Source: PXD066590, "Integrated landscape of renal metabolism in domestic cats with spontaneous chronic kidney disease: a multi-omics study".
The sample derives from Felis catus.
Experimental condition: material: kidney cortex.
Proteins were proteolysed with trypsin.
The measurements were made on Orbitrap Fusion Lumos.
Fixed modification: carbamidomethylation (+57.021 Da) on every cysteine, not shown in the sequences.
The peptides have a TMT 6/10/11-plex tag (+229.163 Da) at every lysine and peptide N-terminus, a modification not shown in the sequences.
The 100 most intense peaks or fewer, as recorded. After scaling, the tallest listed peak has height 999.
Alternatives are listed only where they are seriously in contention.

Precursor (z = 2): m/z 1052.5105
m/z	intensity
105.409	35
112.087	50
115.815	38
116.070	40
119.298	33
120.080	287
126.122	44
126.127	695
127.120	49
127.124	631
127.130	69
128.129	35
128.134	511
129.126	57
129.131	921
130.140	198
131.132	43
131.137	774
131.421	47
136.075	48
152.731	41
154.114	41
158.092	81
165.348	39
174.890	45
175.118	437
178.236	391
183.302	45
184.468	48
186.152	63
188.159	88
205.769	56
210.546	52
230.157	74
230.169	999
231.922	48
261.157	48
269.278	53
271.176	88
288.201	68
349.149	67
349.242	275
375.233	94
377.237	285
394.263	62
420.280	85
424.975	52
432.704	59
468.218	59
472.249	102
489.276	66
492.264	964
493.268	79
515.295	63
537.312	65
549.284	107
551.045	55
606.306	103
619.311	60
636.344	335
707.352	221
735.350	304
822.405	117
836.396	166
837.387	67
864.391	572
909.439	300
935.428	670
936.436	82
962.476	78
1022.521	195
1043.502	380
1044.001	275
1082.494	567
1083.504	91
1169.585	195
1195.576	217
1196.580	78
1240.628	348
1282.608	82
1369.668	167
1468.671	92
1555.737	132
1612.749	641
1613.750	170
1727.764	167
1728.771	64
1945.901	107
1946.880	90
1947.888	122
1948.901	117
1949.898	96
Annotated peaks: 175.118 (y1 +R); 288.201 (y2 +L); 375.233 (y3 +S); 489.276 (y4 +N); 636.344 (y5 +F); 822.405 (y7 +GE); 909.439 (y8 +S); 1022.521 (y9 +I); 1169.585 (y10 +F); 1240.628 (y11 +A); 1369.668 (y12 +E); 1555.737 (y14 +GE); 1612.749 (y15 +G); 1727.764 (y16 +D); 377.237 (b1 +F); 492.264 (b2 +D); 549.284 (b3 +G); 606.306 (b4 +G); 735.350 (b5 +E); 864.391 (b6 +E); 935.428 (b7 +A); 1082.494 (b8 +F); 1195.576 (b9 +I); 1282.608 (b10 +S); 1468.671 (b12 +GE); 158.092 (y1-17); 271.176 (y2-17); 472.249 (y4-17); 619.311 (y5-17); 349.242 (a1); 707.352 (a5); 836.396 (a6); 1043.502 (p-18^2); 261.157 (internal-FI); 349.149 (internal-FNS); 112.087 (Imm-R-17); 120.080 (Imm-F); 230.169 (whole tag); 126.122 (reporter ion); 126.127 (reporter ion); 127.120 (reporter ion); 127.124 (reporter ion); 127.130 (reporter ion); 128.129 (reporter ion); 128.134 (reporter ion); 129.126 (reporter ion); 129.131 (reporter ion); 130.140 (reporter ion); 131.132 (reporter ion); 131.137 (reporter ion); 493.268 (b2 13C); 936.436 (b7 13C); 1044.001 (p-18^2 13C); 1083.504 (b8 13C); 1196.580 (b9 13C); 1613.750 (y15 13C); 1728.771 (y16 13C)
Sequences that fit:
* FDGGEEAFISGEFNSLR [99%]
PTMs: only the fixed ones
Elemental formula: C91[13C]4H139N22[15N]O31
Precursor mass error: -2.3 ppm
Matched intensity: 86%
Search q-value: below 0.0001
From protein: 2,4-dienoyl-CoA reductase 1 (NADK, A0ABI7YMC4)
Location: 496-512